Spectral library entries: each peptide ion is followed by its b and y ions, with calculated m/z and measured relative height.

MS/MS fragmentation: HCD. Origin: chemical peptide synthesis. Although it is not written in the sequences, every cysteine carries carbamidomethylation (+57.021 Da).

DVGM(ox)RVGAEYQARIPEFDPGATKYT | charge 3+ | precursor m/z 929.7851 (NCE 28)
-----
215.103;0.02 b(2)
272.124;0.02 b(3)
283.129;0.05 y(2)
411.224;0.08 y(3)
512.271;0.03 y(4)
575.261;0.02 b(5)
725.349;0.03 b(13)^2+
737.383;0.41 y(7)
781.891;0.06 b(14)^2+
830.417;0.06 b(15)^2+
894.939;0.03 b(16)^2+
931.430;0.02 b(9)
968.473;0.10 b(17)^2+
1025.986;1.00 b(18)^2+
1103.023;0.05 b(20)^2+
1107.047;0.09 y(20)^2+
1138.542;0.19 b(21)^2+
1189.066;0.19 b(22)^2+
1253.113;0.05 b(23)^2+
-----

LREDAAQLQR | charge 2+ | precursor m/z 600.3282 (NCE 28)
-----
175.119;0.42 y(1)
270.192;0.13 b(2)
303.178;0.09 y(2)
392.701;0.08 b(7)^2+
399.235;0.09 b(3)
416.262;0.09 y(3)
514.262;0.84 b(4)
543.786;0.11 y(9)^2+
585.299;0.04 b(5)
615.357;0.14 y(5)
656.336;0.10 b(6)
686.394;1.00 y(6)
784.395;0.36 b(7)
801.421;0.22 y(7)
897.479;0.23 b(8)
930.464;0.48 y(8)
1025.537;0.38 b(9)
-----

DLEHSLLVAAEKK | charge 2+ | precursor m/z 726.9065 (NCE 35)
-----
147.113;0.83 y(1)
229.118;0.51 b(2)
275.208;1.00 y(2)
358.161;0.06 b(3)
404.250;0.28 y(3)
404.714;0.04 b(7)^2+
454.248;0.04 b(8)^2+
475.287;0.34 y(4)
489.766;0.05 b(9)^2+
495.220;0.53 b(4)
546.325;0.48 y(5)
548.330;0.70 y(10)^2+
582.252;0.64 b(5)
612.851;0.19 y(11)^2+
645.393;0.35 y(6)
669.393;0.15 y(12)^2+
695.336;0.58 b(6)
758.477;0.38 y(7)
808.420;0.76 b(7)
871.561;0.35 y(8)
907.488;0.46 b(8)
958.593;0.79 y(9)
978.525;0.29 b(9)
1049.563;0.14 b(10)
1095.652;0.33 y(10)
1178.605;0.16 b(11)
1224.695;0.05 y(11)
-----

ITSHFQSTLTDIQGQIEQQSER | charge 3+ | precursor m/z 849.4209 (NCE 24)
-----
175.119;0.20 y(1)
215.139;0.15 b(2)
391.194;0.16 y(3)
601.792;0.14 y(10)^2+
616.301;0.40 b(11)^2+
647.311;0.27 y(5)
714.357;0.25 b(6)
736.873;0.14 b(13)^2+
776.353;0.60 y(6)
829.413;0.26 b(15)^2+
889.437;0.58 y(7)
1015.521;0.23 b(9)
1017.496;0.16 y(8)
1074.517;1.00 y(9)
1116.568;0.18 b(10)
1186.572;0.16 b(21)^2+
1202.576;0.36 y(10)
1231.595;0.52 b(11)
1344.679;0.28 b(12)
1472.738;0.14 b(13)
-----

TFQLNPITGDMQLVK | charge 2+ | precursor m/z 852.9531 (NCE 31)
-----
147.113;0.06 y(1)
246.181;0.05 y(2)
249.123;0.21 b(2)
359.265;0.03 y(3)
377.182;0.42 b(3)
487.324;0.05 y(4)
490.266;0.14 b(4)
551.302;0.06 y(10)^2+
604.309;0.06 b(5)
618.364;0.13 y(5)
701.362;0.01 b(6)
733.391;0.03 y(6)
790.413;0.15 y(7)
891.460;0.25 y(8)
1004.544;0.06 y(9)
1101.597;1.00 y(10)
1215.640;0.31 y(11)
1328.724;0.12 y(12)
1456.783;0.01 y(13)
-----

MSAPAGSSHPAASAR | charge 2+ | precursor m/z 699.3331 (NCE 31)
-----
175.119;0.03 y(1)
219.080;0.04 b(2)
290.117;0.04 b(3)
333.188;0.04 y(3)
387.170;0.02 b(4)
404.225;0.02 y(4)
470.733;0.11 y(10)^2+
506.252;0.07 y(11)^2+
554.778;1.00 y(12)^2+
572.315;0.41 y(6)
590.297;0.24 y(13)^2+
633.813;0.06 y(14)^2+
689.292;0.02 b(8)
709.374;0.09 y(7)
796.406;0.08 y(8)
826.351;0.03 b(9)
883.438;0.08 y(9)
940.460;0.16 y(10)
1011.497;0.13 y(11)
1108.549;0.28 y(12)
1179.587;0.03 y(13)
1266.619;0.04 y(14)
-----

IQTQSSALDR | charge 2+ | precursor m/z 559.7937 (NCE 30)
-----
175.119;0.10 y(1)
242.150;0.47 b(2)
290.146;0.04 y(2)
343.198;0.07 b(3)
403.230;0.03 y(3)
439.222;0.02 y(8)^2+
474.267;0.07 y(4)
503.252;0.06 y(9)^2+
561.299;0.12 y(5)
648.331;0.27 y(6)
776.390;0.18 y(7)
877.437;1.00 y(8)
1005.496;0.03 y(9)
-----

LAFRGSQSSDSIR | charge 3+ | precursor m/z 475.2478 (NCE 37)
-----
175.119;0.43 y(1)
185.128;0.16 b(2)
273.163;0.01 b(5)^2+
288.203;0.07 y(2)
316.679;0.01 b(6)^2+
375.235;0.74 y(3)
488.298;0.02 b(4)
490.262;0.25 y(4)
545.319;0.02 b(5)
546.773;0.06 y(10)^2+
577.294;0.32 y(5)
620.307;0.74 y(11)^2+
625.312;0.01 b(12)^2+
632.352;0.09 b(6)
655.826;1.00 y(12)^2+
664.326;0.38 y(6)
760.410;0.08 b(7)
792.385;0.04 y(7)
879.417;0.03 y(8)
936.438;0.28 y(9)
1049.501;0.01 b(10)
1136.533;0.01 b(11)
-----

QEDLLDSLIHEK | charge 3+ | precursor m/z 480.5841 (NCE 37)
-----
147.113;0.08 y(1)
207.111;0.04 y(3)^2+
258.108;0.07 b(2)
263.653;0.03 y(4)^2+
276.155;0.22 y(2)
320.195;0.04 y(5)^2+
363.711;0.07 y(6)^2+
373.135;0.19 b(3)
413.214;1.00 y(3)
421.224;0.05 y(7)^2+
477.766;0.03 y(8)^2+
486.219;0.13 b(4)
526.298;0.52 y(4)
599.304;0.03 b(5)
639.382;0.17 y(5)
714.330;0.02 b(6)
726.414;0.29 y(6)
801.362;0.01 b(7)
841.441;0.36 y(7)
954.525;0.09 y(8)
-----

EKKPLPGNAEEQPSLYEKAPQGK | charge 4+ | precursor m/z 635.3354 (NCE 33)
-----
147.113;0.27 y(1)
204.134;0.20 y(2)
258.145;0.07 b(2)
429.246;0.54 y(4)
460.745;0.12 y(8)^2+
500.283;0.28 y(5)
517.287;0.13 y(9)^2+
532.790;0.15 b(10)^2+
596.377;0.18 b(5)
609.330;1.00 y(11)^2+
628.378;0.21 y(6)
648.322;0.19 y(18)^3+
661.341;0.21 b(12)^2+
718.367;0.11 y(20)^3+
737.880;0.23 y(13)^2+
757.420;0.26 y(7)
761.066;0.12 y(21)^3+
802.402;0.28 y(14)^2+
837.920;0.11 y(15)^2+
920.484;0.37 y(8)
923.453;0.11 y(17)^2+
1120.600;0.09 y(10)
1217.652;0.20 y(11)
-----